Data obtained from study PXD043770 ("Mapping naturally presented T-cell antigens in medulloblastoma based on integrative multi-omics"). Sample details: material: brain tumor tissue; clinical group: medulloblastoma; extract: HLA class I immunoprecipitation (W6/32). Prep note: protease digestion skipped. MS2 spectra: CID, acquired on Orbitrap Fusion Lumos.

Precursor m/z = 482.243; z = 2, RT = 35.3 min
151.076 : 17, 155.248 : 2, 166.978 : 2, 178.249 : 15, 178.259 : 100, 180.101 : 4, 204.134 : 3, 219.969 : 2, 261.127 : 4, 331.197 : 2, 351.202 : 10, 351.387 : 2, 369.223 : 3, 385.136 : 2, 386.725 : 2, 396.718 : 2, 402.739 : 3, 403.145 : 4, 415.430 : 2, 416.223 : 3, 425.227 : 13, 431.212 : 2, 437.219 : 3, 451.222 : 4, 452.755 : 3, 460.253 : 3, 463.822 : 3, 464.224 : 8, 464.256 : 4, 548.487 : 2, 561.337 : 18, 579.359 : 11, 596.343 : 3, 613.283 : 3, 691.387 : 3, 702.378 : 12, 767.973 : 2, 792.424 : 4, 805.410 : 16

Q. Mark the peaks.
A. y5 at 561.337 | y7 at 805.410 | y3 at 351.202 | b4 at 403.145 | b6 at 613.283 | y2 at 204.134 | b4-H2O at 385.136

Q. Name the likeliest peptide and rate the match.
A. GTDEPIFGK (high, 99%)

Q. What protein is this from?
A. Exosome RNA helicase MTR4 (MTREX, P42285), residues 70 to 78.

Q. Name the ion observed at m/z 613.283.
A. Assignment for m/z 613.283: b6, i.e. the first 6 residues (GTDEPI), charge 1+.